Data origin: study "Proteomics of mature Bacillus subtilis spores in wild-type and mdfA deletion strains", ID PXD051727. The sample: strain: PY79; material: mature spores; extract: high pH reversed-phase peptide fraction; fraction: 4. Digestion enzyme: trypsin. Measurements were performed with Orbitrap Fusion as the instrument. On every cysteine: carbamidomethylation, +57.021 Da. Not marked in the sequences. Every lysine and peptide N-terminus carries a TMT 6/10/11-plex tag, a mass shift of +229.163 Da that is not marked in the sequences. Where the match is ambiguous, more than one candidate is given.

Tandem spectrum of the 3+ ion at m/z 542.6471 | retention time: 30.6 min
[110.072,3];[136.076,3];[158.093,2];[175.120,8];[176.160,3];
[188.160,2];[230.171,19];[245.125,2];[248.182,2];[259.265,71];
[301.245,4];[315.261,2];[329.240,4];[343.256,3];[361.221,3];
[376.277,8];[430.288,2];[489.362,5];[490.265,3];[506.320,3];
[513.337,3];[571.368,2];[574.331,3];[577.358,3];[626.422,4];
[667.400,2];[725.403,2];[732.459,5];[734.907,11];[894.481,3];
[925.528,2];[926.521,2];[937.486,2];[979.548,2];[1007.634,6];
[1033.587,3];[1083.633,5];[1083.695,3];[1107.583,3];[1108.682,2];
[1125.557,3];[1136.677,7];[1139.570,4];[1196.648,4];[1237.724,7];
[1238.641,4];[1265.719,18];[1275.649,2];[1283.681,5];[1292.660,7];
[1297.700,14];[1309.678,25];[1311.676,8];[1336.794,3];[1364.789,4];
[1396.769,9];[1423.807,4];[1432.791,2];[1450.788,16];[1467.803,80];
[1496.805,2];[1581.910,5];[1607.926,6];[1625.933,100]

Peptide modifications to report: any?
No.

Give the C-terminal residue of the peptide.
R (arginine).

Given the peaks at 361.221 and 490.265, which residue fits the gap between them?
The spacing comes out at 129.044. That corresponds to glutamate (E), residue mass 129.043.

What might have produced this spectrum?
VTYGKEEVSR (secure, 99%)

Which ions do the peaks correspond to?
1625.93 [parent] | 230.17 [whole tag] | 1265.72 [b7] | 1297.70 [y9] | 175.12 [y1] | 1136.68 [b6] | 1237.72 [a7] | 1007.63 [b5] | 1364.79 [b8] | 1196.65 [y8] | 301.25 [a1] | 329.24 [b1] | 1336.79 [a8] | 361.22 [y3] | 1033.59 [y7] | 490.27 [y4] | 136.08 [imm Y] | 430.29 [b2] | 1108.68 [a6] | 158.09 [y1-NH3] | 245.13 [y2-NH3]

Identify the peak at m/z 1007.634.
That peak, m/z 1007.634, is b5: the first 5 residues (VTYGK), charge 1+.

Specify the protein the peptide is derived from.
Cell division protein FtsX (ftsX, O34876), residues 151 to 160.